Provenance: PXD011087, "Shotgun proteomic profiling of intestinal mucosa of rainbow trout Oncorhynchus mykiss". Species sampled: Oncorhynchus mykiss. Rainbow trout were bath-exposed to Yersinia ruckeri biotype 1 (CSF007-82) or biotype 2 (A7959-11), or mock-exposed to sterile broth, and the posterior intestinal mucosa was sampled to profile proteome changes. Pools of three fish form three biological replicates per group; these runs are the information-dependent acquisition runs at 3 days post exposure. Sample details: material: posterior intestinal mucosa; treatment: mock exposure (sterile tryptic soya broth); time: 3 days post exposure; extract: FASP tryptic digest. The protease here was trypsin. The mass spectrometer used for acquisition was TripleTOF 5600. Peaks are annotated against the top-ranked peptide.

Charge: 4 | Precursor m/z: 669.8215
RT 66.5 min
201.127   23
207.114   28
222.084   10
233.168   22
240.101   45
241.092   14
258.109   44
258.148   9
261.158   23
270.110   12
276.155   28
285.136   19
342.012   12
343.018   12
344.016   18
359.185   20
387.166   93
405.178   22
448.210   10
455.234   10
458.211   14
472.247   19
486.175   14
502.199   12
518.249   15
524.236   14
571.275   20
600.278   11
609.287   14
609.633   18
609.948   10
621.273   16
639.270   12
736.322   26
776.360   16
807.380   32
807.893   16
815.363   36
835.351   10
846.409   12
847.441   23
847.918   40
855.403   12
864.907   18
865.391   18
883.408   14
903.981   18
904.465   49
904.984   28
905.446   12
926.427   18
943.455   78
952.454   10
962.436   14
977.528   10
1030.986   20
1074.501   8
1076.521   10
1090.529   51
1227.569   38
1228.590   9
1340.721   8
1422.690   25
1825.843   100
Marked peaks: 240.10 [b2-18]; 258.11 [b2]; 258.15 [y2-18]; 261.16 [int FL]; 270.11 [int PDG]; 276.16 [y2]; 285.14 [int HF]; 387.17 [b3-18]; 405.18 [b3]; 448.21 [y4]; 609.29 [y16(3+)]; 807.38 [y14(2+)]; 846.41 [y7]; 864.91 [y15(2+)]; 926.43 [y8-17]; 943.46 [y8]; 1090.53 [y9]; 1227.57 [y10]; 1825.84 [y16]
Candidate: EQFLVSFPDGSEIHFPNRQGDEK
Assignment confidence: 99%
Modifications: none
Formula: C119H174N32O39
Mass error: -1.8 ppm
Backbone bonds with an ion: 11 of 22
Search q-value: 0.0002
Neutral mass: 2675.257 Da
Stretches of unproven order: E1-Q2, L4-F7, G10-I13, N17-Q19, G20-D21, E22-K23